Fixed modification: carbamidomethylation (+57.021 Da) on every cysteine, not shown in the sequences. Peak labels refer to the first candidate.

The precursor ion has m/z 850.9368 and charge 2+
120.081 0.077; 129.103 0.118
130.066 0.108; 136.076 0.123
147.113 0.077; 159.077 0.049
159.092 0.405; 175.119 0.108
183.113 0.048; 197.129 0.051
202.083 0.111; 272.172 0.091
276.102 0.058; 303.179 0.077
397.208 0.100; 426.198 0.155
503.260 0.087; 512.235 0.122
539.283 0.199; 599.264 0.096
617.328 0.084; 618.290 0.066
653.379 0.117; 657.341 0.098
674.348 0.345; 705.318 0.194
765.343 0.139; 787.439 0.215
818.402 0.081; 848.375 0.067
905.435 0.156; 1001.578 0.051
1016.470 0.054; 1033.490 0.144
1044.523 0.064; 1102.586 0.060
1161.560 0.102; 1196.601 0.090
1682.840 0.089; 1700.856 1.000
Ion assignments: 147.113 -> y1, 617.328 -> y6, 674.348 -> y7, 787.439 -> y8, 1001.578 -> y10, 397.208 -> b4, 512.235 -> b5, 599.264 -> b6, 129.103 -> y1-18
Potential peptides:
#1 [-17.0265]-QTALDSTTILGPSQSAK (prob. 99%)
Mods: cyclisation to pyroglutamate on the N-terminus
Molecular formula: C72H121N19O28
Monoisotopic mass: 1699.8628 Da
Error: -2.2 ppm
Backbone bonds with an ion: 8 of 16
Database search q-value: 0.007
Species: Sordaria macrospora
Measured neutral mass: 1699.859 Da
Order not fixed by the main ion series: Q1-L4, T8-I9, P12-A16

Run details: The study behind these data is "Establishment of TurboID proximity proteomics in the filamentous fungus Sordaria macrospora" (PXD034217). This sample is of Sordaria macrospora origin. Conditions of this sample: material: mycelium; medium: Sordaria Westergaard's medium with 50 nM biotin and 40 mg/L arginine; time: 4 days growth; treatment: biotin boost 10 µM, 30 min; extract: biotin affinity purification (Strep-Tactin). Enzyme used for proteolysis: trypsin. The instrument used was Q Exactive HF. Where isotope peaks gave a fragment's charge, it was converted to its singly charged m/z.